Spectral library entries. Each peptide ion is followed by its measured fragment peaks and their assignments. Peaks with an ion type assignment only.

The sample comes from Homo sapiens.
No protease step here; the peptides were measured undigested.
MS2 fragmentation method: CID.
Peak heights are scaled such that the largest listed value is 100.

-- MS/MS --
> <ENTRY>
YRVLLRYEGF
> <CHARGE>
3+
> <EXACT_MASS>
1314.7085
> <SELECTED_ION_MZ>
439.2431
  m/z (Th)     height        Ion
--------------------------------
   136.076          3      imm Y
   166.087         14       y_1+
   205.097          4   y_2-H2O+
   223.108          8       y_2+
   323.208          6      b_5++
   401.258          7      b_6++
   419.241          3       b_3+
   482.791          3      b_7++
   532.324          3       b_4+
   547.312         40      b_8++
   566.816          9  b_9-H2O++
   575.823        100      b_9++
   653.307          3   y_5-H2O+
Reliability: 99%

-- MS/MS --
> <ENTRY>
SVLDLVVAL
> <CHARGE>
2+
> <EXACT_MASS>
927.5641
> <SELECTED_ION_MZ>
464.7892
  m/z (Th)     height        Ion
--------------------------------
   203.139         22       y_2+
   302.207         62       y_3+
   401.276         28       y_4+
   415.217          5       b_4+
   514.360          6       y_5+
   528.304         31       b_5+
   609.361         10   b_6-H2O+
   627.371        100       b_6+
   708.431          6   b_7-H2O+
   726.439         45       b_7+
   742.473          6       y_7+
   779.464         10   b_8-H2O+
   797.479         54       b_8+
Reliability: 99%

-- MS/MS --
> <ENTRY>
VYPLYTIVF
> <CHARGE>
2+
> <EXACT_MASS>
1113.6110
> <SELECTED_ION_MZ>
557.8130
  m/z (Th)     height        Ion
--------------------------------
   166.086         13       y_1+
   185.165          9 internal IV-CO
   213.160         14 internal IV
   263.139          4       b_2+
   265.155         16       y_2+
   314.208          5 internal TIV
   378.239         48       y_3+
   473.276          6       b_4+
   479.287         74       y_4+
   636.340         95       b_5+
   642.347         10       y_5+
   737.388        100       b_6+
   832.466          6   b_7-H2O+
   850.474         28       b_7+
   949.541         74       b_8+
Reliability: 99%

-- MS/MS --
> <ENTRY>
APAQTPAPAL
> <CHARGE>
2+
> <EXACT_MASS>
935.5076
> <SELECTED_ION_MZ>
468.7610
  m/z (Th)     height        Ion
--------------------------------
   169.097          5       b_2+
   297.155          2 internal PAQ
   300.192         87       y_3+
   368.194         11       b_4+
   371.229          1       y_4+
   451.230          5   b_5-H2O+
   569.330         10       y_6+
   619.320          5   b_7-H2O+
   637.331        100       b_7+
   787.408          3   b_9-H2O+
   805.420         40       b_9+
Reliability: 98%

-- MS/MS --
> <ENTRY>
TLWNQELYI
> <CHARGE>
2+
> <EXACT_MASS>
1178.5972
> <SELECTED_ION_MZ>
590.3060
  m/z (Th)     height        Ion
--------------------------------
   187.144          2       a_2+
   215.139          2       b_2+
   277.155          3   y_2-H2O+
   295.165         39       y_2+
   401.218          7       b_3+
   408.250          7       y_3+
   515.261          2       b_4+
   519.282          1   y_4-H2O+
   537.292         20       y_4+
   625.311          1   b_5-H2O+
   626.293          2   b_5-NH3+
   643.321         21       b_5+
   665.352          2       y_5+
   755.340          1   b_6-NH3+
   772.363         13       b_6+
   779.394         11       y_6+
   867.438          6   b_7-H2O+
   868.422         15   b_7-NH3+
   885.448        100       b_7+
   965.473          3       y_7+
  1030.499          5   b_8-H2O+
  1031.487         13   b_8-NH3+
  1048.511         90       b_8+
Reliability: 99%